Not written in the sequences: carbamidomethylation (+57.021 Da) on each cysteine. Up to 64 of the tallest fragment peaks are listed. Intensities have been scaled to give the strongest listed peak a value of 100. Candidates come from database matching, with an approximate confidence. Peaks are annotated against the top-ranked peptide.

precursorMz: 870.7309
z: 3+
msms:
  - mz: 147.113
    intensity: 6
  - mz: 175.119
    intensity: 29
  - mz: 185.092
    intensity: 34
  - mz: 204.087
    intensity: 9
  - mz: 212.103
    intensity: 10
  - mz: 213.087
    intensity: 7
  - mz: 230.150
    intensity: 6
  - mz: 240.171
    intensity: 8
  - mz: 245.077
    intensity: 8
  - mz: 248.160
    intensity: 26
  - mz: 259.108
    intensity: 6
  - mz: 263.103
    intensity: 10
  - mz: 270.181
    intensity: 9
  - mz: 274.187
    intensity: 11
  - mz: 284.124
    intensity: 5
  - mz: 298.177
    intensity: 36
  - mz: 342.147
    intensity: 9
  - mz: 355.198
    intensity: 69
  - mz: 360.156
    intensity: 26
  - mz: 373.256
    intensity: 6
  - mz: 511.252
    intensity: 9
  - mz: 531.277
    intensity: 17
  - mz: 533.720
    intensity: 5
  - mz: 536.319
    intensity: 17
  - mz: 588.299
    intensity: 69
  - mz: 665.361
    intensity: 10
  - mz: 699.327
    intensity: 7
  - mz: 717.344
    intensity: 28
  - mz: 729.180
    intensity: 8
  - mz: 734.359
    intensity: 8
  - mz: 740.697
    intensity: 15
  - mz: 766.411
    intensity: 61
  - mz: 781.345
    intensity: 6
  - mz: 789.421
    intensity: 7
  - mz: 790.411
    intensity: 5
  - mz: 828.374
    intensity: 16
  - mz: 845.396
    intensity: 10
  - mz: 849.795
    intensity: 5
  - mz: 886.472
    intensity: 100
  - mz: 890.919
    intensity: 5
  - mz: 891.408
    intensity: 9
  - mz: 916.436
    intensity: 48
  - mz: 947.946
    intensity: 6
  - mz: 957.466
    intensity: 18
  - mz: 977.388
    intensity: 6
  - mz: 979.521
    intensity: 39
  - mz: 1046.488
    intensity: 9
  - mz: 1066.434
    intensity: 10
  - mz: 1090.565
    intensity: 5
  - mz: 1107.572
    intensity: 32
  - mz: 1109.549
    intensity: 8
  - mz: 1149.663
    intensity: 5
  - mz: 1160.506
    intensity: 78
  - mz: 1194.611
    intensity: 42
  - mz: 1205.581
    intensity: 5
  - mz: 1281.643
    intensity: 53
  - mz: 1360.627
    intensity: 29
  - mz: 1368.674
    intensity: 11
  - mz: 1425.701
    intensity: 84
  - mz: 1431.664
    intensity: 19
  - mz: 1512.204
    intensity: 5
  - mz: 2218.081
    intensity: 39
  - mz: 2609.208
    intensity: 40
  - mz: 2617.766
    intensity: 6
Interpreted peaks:
147.11 y1
212.10 int. GPG
213.09 b2-H2O
230.15 y2-H2O
248.16 y2
284.12 int. EGP
360.16 b3-H2O
531.28 y5
588.30 y6
699.33 y7-H2O
717.34 y7
828.37 y8-NH3
845.40 y8
916.44 y9
977.39 b9-H2O
1066.43 b10
1160.51 y11
1360.63 y13
1431.66 y14
Candidates, best first:
- ETFASDTNEALASLDEAQEGPGETK: 0.90
Modifications: none; Theoretical neutral mass: 2609.1617 Da; Mass error: +3.5 ppm; Bond coverage: 11 of 24; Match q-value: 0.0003; Taxon: Mus musculus; Measured neutral mass: 2609.171 Da

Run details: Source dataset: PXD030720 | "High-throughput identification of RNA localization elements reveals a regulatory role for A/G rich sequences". Species sampled: Mus musculus. Experimental condition: material: RNA pull-down eluate from differentiated neuronal cell lysate; extract: desthiobiotinylated RNA affinity purification. The protease here was trypsin. Instrument | Q Exactive HF. Charge deconvolution was applied to those fragments whose charge was readable.